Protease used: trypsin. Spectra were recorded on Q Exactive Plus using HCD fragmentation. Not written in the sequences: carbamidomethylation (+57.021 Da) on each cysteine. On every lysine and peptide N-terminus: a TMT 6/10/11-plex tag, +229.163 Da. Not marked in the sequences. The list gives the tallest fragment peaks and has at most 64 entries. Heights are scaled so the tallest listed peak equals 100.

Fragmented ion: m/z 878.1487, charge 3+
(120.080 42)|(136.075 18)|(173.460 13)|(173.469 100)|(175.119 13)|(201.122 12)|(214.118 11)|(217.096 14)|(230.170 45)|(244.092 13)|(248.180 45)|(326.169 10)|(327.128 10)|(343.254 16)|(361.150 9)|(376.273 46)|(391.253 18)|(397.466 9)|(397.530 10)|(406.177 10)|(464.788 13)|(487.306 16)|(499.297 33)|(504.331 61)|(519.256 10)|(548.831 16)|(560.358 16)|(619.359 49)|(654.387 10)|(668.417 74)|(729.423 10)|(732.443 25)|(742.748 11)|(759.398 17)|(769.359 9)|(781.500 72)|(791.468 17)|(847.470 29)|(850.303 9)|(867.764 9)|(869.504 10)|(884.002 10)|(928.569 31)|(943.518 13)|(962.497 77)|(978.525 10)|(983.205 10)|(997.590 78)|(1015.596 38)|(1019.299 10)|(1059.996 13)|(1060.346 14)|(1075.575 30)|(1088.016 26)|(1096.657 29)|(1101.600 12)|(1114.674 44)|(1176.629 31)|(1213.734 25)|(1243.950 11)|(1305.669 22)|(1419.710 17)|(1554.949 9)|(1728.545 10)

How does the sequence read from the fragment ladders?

The precursor ion at m/z 878.1487 carries charge 3+, so its neutral mass is 2631.424 Da.

Beginning at water plus a proton (19.018), read the y ions from the C-terminus:
y1 376.273: +357.255 = K(+229.16)
y2 504.331: +128.058 = Q
y3 619.359: +115.028 = D
y4 732.443: +113.084 = L/I
y5 847.470: +115.027 = D
y6 962.497: +115.027 = D
y7 1075.575: +113.078 = L/I
y8 1176.629: +101.054 = T
y9 1305.669: +129.040 = E
y10 1419.710: +114.041 = N
Subtracting the last y ion from MH+: 1212.72 = an unread stretch

b ladder, starting at 1.007 for a proton, read from the N-terminus:
b1 343.254: +342.247 = L/I with the terminal +229.16
b? 668.417: +325.163 = an unread stretch
b? 781.500: +113.083 = L/I
b? 928.569: +147.069 = F
b? 1015.596: +87.027 = S
b? 1114.674: +99.078 = V
b? 1213.734: +99.060 = V

From these steps alone: L{325.163}LFSVVNETLDDLDQK. Read L as L or I.

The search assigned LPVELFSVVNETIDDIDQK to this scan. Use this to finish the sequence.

325.163: PVE, 325.164 by calculation
The peptide's calculated mass is 2631.441 Da.

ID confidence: confident
Annotation: 120.080 immonium F | 214.118 int. VN | 230.170 tag ion | 244.092 int. NE | 326.169 int. PVE | 343.254 b1 | 376.273 y1 | 487.306 y2-NH3 | 504.331 y2 | 619.359 y3 | 668.417 b4 | 732.443 y4 | 781.500 b5 | 847.470 y5 | 928.569 b6 | 962.497 y6 | 997.590 b7-H2O | 1015.596 b7 | 1075.575 y7 | 1096.657 b8-H2O | 1114.674 b8 | 1176.629 y8 | 1213.734 b9 | 1305.669 y9 | 1419.710 y10